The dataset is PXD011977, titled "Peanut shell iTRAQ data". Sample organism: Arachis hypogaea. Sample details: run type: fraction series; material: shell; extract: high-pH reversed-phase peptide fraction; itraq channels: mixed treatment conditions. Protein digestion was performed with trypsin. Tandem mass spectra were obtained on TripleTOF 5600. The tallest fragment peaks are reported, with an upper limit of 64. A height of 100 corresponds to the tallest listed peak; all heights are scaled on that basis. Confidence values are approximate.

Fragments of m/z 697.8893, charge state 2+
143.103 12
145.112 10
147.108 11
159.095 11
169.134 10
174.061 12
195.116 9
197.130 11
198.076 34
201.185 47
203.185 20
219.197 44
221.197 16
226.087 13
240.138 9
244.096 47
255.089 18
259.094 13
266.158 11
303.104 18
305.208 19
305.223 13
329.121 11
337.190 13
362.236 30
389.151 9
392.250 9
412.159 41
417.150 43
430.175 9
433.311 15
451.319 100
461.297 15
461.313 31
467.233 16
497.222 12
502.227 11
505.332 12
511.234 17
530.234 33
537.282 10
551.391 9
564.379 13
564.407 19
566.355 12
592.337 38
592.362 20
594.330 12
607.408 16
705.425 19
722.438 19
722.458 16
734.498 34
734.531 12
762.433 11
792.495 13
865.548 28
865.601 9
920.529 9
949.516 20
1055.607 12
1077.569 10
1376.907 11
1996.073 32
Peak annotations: y1 451.319, y2 564.407, y4 734.498, y5 865.548, b1 174.061, b2 303.104, b3 417.150, b4 530.234, y1-H2O 433.311, a3 389.151
Top hit: (ac)-MENIMGLIK(itraq8)
ID confidence: high
Alternative assignments: n/a
Modifications: acetylation on the N-terminus and an iTRAQ 8-plex tag on K9; Backbone bonds with an ion: 7 of 8; From protein: C2 domain-containing protein (Ahy_A04g020162, A0A445DHA9); Observed mass: 1393.764 Da; Order taken from the database: G6-L7